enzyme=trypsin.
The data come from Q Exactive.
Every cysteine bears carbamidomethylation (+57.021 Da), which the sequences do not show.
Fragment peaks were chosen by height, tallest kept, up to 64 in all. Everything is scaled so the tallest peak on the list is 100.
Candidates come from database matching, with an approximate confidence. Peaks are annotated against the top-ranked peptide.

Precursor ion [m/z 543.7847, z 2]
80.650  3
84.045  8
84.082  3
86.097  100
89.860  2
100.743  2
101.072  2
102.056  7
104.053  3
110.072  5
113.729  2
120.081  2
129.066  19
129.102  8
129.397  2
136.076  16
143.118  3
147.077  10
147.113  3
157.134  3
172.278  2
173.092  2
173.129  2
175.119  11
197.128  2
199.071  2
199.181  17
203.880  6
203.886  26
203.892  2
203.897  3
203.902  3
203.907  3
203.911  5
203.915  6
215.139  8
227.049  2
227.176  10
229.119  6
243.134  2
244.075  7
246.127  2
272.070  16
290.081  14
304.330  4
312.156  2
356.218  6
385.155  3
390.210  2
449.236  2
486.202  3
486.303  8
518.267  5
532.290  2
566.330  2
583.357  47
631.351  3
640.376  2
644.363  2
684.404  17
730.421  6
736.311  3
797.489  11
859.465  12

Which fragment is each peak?
84.05 immonium E-H2O | 86.10 immonium L/I | 102.06 a1 | 175.12 y1 | 197.13 int. IT-H2O | 215.14 int. IT | 272.07 b2-H2O | 290.08 b2 | 385.16 b3-H2O | 486.20 b4-H2O | 486.30 y4 | 566.33 y5-NH3 | 583.36 y5 | 684.40 y6 | 797.49 y7

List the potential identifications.
ECITPPTLR, confident

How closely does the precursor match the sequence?
The mass error is +0.8 ppm, as the calculated m/z is 543.7842.